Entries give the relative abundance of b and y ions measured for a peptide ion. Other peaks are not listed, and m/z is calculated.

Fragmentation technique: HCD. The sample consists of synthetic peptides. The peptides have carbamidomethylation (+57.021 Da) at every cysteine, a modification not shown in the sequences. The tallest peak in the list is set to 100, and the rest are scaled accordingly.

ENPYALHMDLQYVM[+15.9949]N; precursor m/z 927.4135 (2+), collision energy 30
{133.061, 7} y(1)
{244.093, 13} b(2)
{280.096, 100} y(2)
{379.165, 21} y(3)
{504.209, 3} b(4)
{542.228, 8} y(4)
{656.803, 8} b(11)^2+
{688.330, 6} b(6)
{738.335, 7} b(12)^2+
{825.389, 12} b(7)
{956.429, 7} b(8)
{1071.456, 11} b(9)
{1184.541, 18} b(10)
{1312.599, 37} b(11)
{1475.662, 20} b(12)
{1574.731, 10} b(13)

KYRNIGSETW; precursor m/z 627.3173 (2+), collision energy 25
{205.097, 24} y(1)
{306.145, 40} y(2)
{410.227, 3} b(7)^2+
{448.267, 3} b(3)
{474.749, 21} b(8)^2+
{525.272, 100} b(9)^2+
{562.310, 3} b(4)
{675.394, 11} b(5)
{692.325, 3} y(6)
{732.415, 10} b(6)
{819.447, 8} b(7)
{948.490, 46} b(8)
{962.469, 6} y(8)
{1049.537, 25} b(9)
{1125.532, 17} y(9)

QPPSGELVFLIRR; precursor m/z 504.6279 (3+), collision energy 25
{175.119, 2} y(1)
{226.119, 1} b(2)
{352.732, 1} y(5)^2+
{402.266, 1} y(6)^2+
{458.808, 2} y(7)^2+
{523.329, 2} y(8)^2+
{551.840, 9} y(9)^2+
{595.356, 18} y(10)^2+
{643.883, 100} y(11)^2+
{692.409, 1} y(12)^2+

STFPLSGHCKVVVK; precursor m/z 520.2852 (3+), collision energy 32
{147.113, 27} y(1)
{173.128, 3} y(3)^2+
{189.087, 24} b(2)
{246.181, 16} y(2)
{345.250, 6} y(3)
{366.725, 1} y(6)^2+
{435.255, 3} y(7)^2+
{444.318, 3} y(4)
{463.766, 3} y(8)^2+
{507.282, 20} y(9)^2+
{563.824, 19} y(10)^2+
{572.413, 3} y(5)
{612.350, 100} y(11)^2+
{633.324, 2} b(6)
{685.884, 36} y(12)^2+
{732.444, 4} y(6)
{869.503, 2} y(7)
{926.524, 4} y(8)
{1013.556, 11} y(9)
{1126.640, 6} y(10)

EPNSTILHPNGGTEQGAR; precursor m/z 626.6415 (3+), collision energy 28
{175.119, 2} y(1)
{303.178, 5} y(3)
{431.236, 10} y(4)
{493.736, 45} y(10)^2+
{560.279, 6} y(5)
{562.266, 44} y(11)^2+
{609.299, 8} b(12)^2+
{618.808, 53} y(12)^2+
{661.326, 4} y(6)
{675.350, 81} y(13)^2+
{718.348, 3} y(7)
{725.873, 100} y(14)^2+
{769.390, 66} y(15)^2+
{775.369, 12} y(8)
{826.411, 51} y(16)^2+
{889.412, 11} y(9)
{892.452, 2} b(8)
{986.465, 96} y(10)
{1123.524, 6} y(11)